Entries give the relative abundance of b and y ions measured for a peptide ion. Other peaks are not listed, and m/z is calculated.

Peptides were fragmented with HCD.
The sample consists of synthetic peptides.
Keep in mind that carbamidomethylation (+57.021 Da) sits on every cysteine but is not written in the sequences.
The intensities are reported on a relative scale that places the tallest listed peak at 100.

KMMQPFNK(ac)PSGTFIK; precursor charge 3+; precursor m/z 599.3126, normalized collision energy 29
```
	147.113 ... 15% "y_1"
	260.197 ... 4% "y_2"
	375.213 ... 24% "y_7(2+)"
	391.183 ... 5% "b_3"
	407.265 ... 5% "y_3"
	460.266 ... 6% "y_8(2+)"
	519.242 ... 16% "b_4"
	524.259 ... 19% "b_8(2+)"
	565.334 ... 8% "y_5"
	590.822 ... 3% "y_10(2+)"
	616.295 ... 4% "b_5"
	639.348 ... 11% "y_11(2+)"
	652.366 ... 17% "y_6"
	749.419 ... 100% "y_7"
	763.363 ... 6% "b_6"
	877.406 ... 10% "b_7"
	1033.568 ... 7% "y_9"
	1047.511 ... 5% "b_8"
```

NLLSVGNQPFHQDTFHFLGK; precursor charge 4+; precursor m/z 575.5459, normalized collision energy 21
```
	159.113 ... 12% "y_3(2+)"
	201.120 ... 7% "y_5(3+)"
	228.134 ... 46% "b_2"
	341.218 ... 26% "b_3"
	425.235 ... 2% "y_7(2+)"
	428.250 ... 4% "b_4"
	464.287 ... 1% "y_4"
	491.914 ... 2% "y_12(3+)"
	572.615 ... 3% "y_14(3+)"
	591.622 ... 31% "y_15(3+)"
	601.346 ... 1% "y_5"
	615.307 ... 2% "y_10(2+)"
	624.644 ... 33% "y_16(3+)"
	653.655 ... 77% "y_17(3+)"
	691.350 ... 100% "y_18(3+)"
	737.367 ... 18% "y_12(2+)"
	801.397 ... 2% "y_13(2+)"
	858.418 ... 5% "y_14(2+)"
	886.929 ... 35% "y_15(2+)"
	936.463 ... 10% "y_16(2+)"
	979.979 ... 7% "y_17(2+)"
```

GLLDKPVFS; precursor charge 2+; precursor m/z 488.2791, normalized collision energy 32
```
	106.050 ... 60% "y_1"
	171.113 ... 58% "b_2"
	253.118 ... 59% "y_2"
	284.197 ... 10% "b_3"
	399.224 ... 7% "b_4"
	403.226 ... 3% "y_7(2+)"
	449.239 ... 100% "y_4"
	527.319 ... 8% "b_5"
	577.334 ... 34% "y_5"
	624.372 ... 5% "b_6"
	692.361 ... 69% "y_6"
	723.440 ... 58% "b_7"
	805.445 ... 74% "y_7"
	870.508 ... 13% "b_8"
```

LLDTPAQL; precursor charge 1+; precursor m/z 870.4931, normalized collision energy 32
```
	227.175 ... 13% "b_2"
	260.160 ... 32% "y_2"
	331.198 ... 11% "y_3"
	342.202 ... 16% "b_3"
	428.250 ... 100% "y_4"
	443.250 ... 19% "b_4"
	529.298 ... 10% "y_5"
	540.303 ... 3% "b_5"
	611.340 ... 6% "b_6"
	739.398 ... 5% "b_7"
```

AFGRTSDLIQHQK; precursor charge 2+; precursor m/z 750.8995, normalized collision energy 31
```
	275.171 ... 30% "y_2"
	412.230 ... 45% "y_3"
	432.235 ... 5% "b_4"
	540.289 ... 15% "y_4"
	545.288 ... 5% "b_10(2+)"
	613.817 ... 35% "b_11(2+)"
	653.373 ... 5% "y_5"
	677.847 ... 75% "b_12(2+)"
	735.342 ... 60% "b_7"
	766.457 ... 20% "y_6"
	848.426 ... 30% "b_8"
	961.510 ... 50% "b_9"
	1089.569 ... 100% "b_10"
	1226.628 ... 35% "b_11"
```

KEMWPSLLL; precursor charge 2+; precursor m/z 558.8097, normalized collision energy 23
```
	132.102 ... 27% "y_1"
	245.186 ... 28% "y_2"
	258.145 ... 1% "b_2"
	380.178 ... 1% "b_6(2+)"
	389.185 ... 5% "b_3"
	436.720 ... 4% "b_7(2+)"
	493.262 ... 15% "b_8(2+)"
	542.355 ... 21% "y_5"
	575.265 ... 19% "b_4"
	672.317 ... 1% "b_5"
	728.434 ... 5% "y_6"
	759.349 ... 8% "b_6"
	872.433 ... 100% "b_7"
	985.518 ... 52% "b_8"
```

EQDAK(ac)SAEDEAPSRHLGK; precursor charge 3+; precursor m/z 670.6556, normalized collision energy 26
```
	147.113 ... 1% "y_1"
	204.134 ... 2% "y_2"
	258.108 ... 5% "b_2"
	397.735 ... 4% "y_7(2+)"
	433.254 ... 4% "y_8(2+)"
	497.775 ... 5% "y_9(2+)"
	555.289 ... 3% "y_10(2+)"
	619.810 ... 9% "y_11(2+)"
	655.328 ... 18% "y_12(2+)"
	698.844 ... 100% "y_13(2+)"
	783.897 ... 51% "y_14(2+)"
	794.463 ... 6% "y_7"
	819.416 ... 19% "y_15(2+)"
	876.929 ... 54% "y_16(2+)"
```

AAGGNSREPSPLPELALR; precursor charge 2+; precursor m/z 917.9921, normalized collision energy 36
```
	143.081 ... 5% "b_2"
	175.119 ... 60% "y_1"
	200.103 ... 2% "b_3"
	257.124 ... 3% "b_4"
	288.203 ... 8% "y_2"
	359.240 ... 9% "y_3"
	371.167 ... 4% "b_5"
	458.199 ... 3% "b_6"
	464.218 ... 2% "b_10(2+)"
	472.324 ... 36% "y_4"
	512.744 ... 5% "b_11(2+)"
	569.286 ... 7% "b_12(2+)"
	601.367 ... 2% "y_5"
	614.300 ... 22% "b_7"
	617.812 ... 2% "b_13(2+)"
	682.334 ... 7% "b_14(2+)"
	689.396 ... 4% "y_12(2+)"
	698.420 ... 34% "y_6"
	732.912 ... 7% "y_13(2+)"
	738.876 ... 4% "b_15(2+)"
	743.343 ... 20% "b_8"
	774.394 ... 3% "b_16(2+)"
	789.934 ... 1% "y_14(2+)"
	811.504 ... 2% "y_7"
	818.444 ... 2% "y_15(2+)"
	846.955 ... 3% "y_16(2+)"
	882.474 ... 2% "y_17(2+)"
	908.556 ... 27% "y_8"
	927.428 ... 16% "b_10"
	1024.481 ... 2% "b_11"
	1092.641 ... 100% "y_10"
	1137.565 ... 43% "b_12"
	1221.684 ... 22% "y_11"
	1234.617 ... 1% "b_13"
	1363.660 ... 20% "b_14"
	1476.744 ... 3% "b_15"
	1547.781 ... 5% "b_16"
	1660.865 ... 7% "b_17"
```

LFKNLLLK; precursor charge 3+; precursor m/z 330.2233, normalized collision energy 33
```
	147.113 ... 100% "y_1"
	187.144 ... 4% "y_3(2+)"
	260.197 ... 70% "y_2"
	261.160 ... 4% "b_2"
	364.755 ... 6% "y_6(2+)"
	373.281 ... 22% "y_3"
	486.365 ... 11% "y_4"
	503.298 ... 22% "b_4"
	600.408 ... 39% "y_5"
	616.382 ... 12% "b_5"
	728.503 ... 16% "y_6"
```

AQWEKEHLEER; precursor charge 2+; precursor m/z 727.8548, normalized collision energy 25
```
	175.119 ... 24% "y_1"
	200.103 ... 38% "b_2"
	304.162 ... 38% "y_2"
	386.182 ... 19% "b_3"
	433.204 ... 17% "y_3"
	470.746 ... 6% "y_7(2+)"
	515.225 ... 15% "b_4"
	535.267 ... 7% "y_8(2+)"
	546.288 ... 11% "y_4"
	628.307 ... 100% "y_9(2+)"
	683.347 ... 29% "y_5"
	692.336 ... 14% "y_10(2+)"
	772.362 ... 16% "b_6"
	812.390 ... 37% "y_6"
	909.421 ... 7% "b_7"
	940.485 ... 41% "y_7"
	1022.505 ... 11% "b_8"
	1069.527 ... 31% "y_8"
	1151.548 ... 28% "b_9"
	1255.607 ... 37% "y_9"
	1280.591 ... 7% "b_10"
```